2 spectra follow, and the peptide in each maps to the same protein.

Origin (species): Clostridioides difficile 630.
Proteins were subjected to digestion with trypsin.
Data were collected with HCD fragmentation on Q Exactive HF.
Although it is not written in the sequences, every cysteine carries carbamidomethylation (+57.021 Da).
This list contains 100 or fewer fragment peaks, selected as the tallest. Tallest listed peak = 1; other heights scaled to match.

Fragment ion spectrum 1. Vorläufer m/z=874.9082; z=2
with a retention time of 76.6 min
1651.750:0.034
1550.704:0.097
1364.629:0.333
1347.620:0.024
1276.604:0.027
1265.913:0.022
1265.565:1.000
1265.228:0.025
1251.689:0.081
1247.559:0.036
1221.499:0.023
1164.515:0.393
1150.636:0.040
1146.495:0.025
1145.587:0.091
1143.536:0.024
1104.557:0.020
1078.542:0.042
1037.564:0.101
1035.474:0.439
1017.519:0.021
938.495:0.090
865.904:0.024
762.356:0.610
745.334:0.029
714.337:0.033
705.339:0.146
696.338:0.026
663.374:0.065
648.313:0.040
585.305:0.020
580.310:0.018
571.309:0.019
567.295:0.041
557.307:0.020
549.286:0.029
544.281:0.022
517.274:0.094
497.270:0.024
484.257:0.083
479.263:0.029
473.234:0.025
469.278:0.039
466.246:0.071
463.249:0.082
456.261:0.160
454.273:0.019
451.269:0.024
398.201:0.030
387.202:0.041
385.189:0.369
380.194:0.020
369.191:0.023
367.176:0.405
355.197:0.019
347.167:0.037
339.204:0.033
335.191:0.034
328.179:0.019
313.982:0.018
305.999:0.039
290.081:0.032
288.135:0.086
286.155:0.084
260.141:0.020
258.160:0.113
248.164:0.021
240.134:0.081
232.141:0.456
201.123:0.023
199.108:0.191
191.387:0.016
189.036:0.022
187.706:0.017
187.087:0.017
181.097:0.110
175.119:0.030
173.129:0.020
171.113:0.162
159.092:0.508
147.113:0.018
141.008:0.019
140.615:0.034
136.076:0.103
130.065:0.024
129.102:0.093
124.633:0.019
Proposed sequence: PTWVTECIGGMGIDGR, probability 99%
Fragment ions:
| m/z | ion |
|---|---|
| 1265.565 | y12 |
| 762.356 | y8 |
| 159.092 | imm. W |
| 232.141 | y2 |
| 1035.474 | y10 |
| 367.176 | b3-H2O |
| 1164.515 | y11 |
| 385.189 | b3 |
| 1364.629 | y13 |
| 199.108 | b2 |
| 171.113 | a2 |
| 456.261 | a4 |
| 705.339 | y7 |
| 258.160 | int. WV-CO |
| 181.097 | b2-H2O |
| 1550.704 | y14 |
| 517.274 | y5 |
| 288.135 | int. TW |
| 286.155 | int. WV |
| 484.257 | b4 |
| 466.246 | b4-H2O |
| 387.202 | int. TWV |
| 567.295 | b5-H2O |
| 648.313 | y6 |
| 347.167 | y3 |
| 1247.559 | y12-H2O |
| 1651.750 | y15 |
| 714.337 | b6 |
| 290.081 | int. EC |
| 175.119 | y1 |
| 745.334 | y8-NH3 |
| 696.338 | b6-H2O |
| 1146.495 | y11-H2O |
| 865.904 | parent-H2O++ |
| 1347.620 | y13-NH3 |
| 201.123 | int. VT |
| 369.191 | int. TWV-H2O |
| 585.305 | b5 |
| 173.129 | int. VT-CO |
| 557.307 | a5 |
| 260.141 | int. TW-CO |

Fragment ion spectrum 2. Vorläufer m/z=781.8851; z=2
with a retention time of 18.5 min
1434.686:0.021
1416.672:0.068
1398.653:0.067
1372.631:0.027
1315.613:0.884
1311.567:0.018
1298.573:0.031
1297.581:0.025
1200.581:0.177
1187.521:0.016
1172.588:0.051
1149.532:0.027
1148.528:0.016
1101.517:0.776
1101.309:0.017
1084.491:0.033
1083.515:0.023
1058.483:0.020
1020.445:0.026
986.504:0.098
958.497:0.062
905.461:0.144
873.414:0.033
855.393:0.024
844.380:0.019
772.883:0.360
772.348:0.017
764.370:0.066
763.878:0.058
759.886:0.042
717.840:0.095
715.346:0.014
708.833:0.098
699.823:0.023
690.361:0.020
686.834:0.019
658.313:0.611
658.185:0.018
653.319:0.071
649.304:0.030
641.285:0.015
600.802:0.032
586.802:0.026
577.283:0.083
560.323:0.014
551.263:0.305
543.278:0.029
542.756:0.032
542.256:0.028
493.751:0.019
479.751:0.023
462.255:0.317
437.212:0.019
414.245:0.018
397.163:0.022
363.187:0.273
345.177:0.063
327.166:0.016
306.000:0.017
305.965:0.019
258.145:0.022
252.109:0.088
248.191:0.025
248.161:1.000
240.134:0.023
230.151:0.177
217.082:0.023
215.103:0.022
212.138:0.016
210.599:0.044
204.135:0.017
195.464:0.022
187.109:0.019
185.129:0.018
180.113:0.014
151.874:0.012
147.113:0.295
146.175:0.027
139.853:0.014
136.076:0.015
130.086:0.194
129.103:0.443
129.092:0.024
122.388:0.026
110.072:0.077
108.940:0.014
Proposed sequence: KEREN[+0.9840]GGTLDVDTK, probability 99%
Fragment ions:
| m/z | ion |
|---|---|
| 248.161 | y2 |
| 1315.613 | b12 |
| 1101.517 | b10 |
| 658.313 | b5 |
| 129.103 | y1-H2O |
| 772.883 | parent-H2O++ |
| 462.255 | y4 |
| 551.263 | b10++ |
| 147.113 | y1 |
| 363.187 | y3 |
| 130.086 | y1-NH3 |
| 230.151 | a2 |
| 1200.581 | b11 |
| 905.461 | y9 |
| 986.504 | b9 |
| 708.833 | b13++ |
| 717.840 | y13++ |
| 577.283 | y5 |
| 653.319 | y12++ |
| 1416.672 | b13 |
| 1398.653 | b13-H2O |
| 345.177 | y3-H2O |
| 958.497 | a9 |
| 1172.588 | a11 |
| 1084.491 | b10-NH3 |
| 873.414 | b8 |
| 542.756 | b10-NH3++ |
| 600.802 | b11++ |
| 1298.573 | b12-NH3 |
| 649.304 | b12-H2O++ |
| 542.256 | b10-H2O++ |
| 1149.532 | y11 |
| 855.393 | b8-H2O |
| 699.823 | b13-H2O++ |
| 240.134 | b2-H2O |
| 217.082 | int. DT |
| 1083.515 | b10-H2O |
| 258.145 | b2 |
| 215.103 | int. DV |
| 1434.686 | y13 |
| 690.361 | y6 |
| 437.212 | b8++ |
| 187.109 | int. DV-CO |
| 493.751 | b9++ |
| 414.245 | b3 |
| 772.348 | b7 |
| 641.285 | b5-NH3 |
| 715.346 | b6 |

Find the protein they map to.
Formate acetyltransferase (plfB, Q189V5).

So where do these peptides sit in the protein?
KERENGGTLDVDTK (56-69), PTWVTECIGGMGIDGR (320-335).

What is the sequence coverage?
That is 30 of 743 residues, so 4%.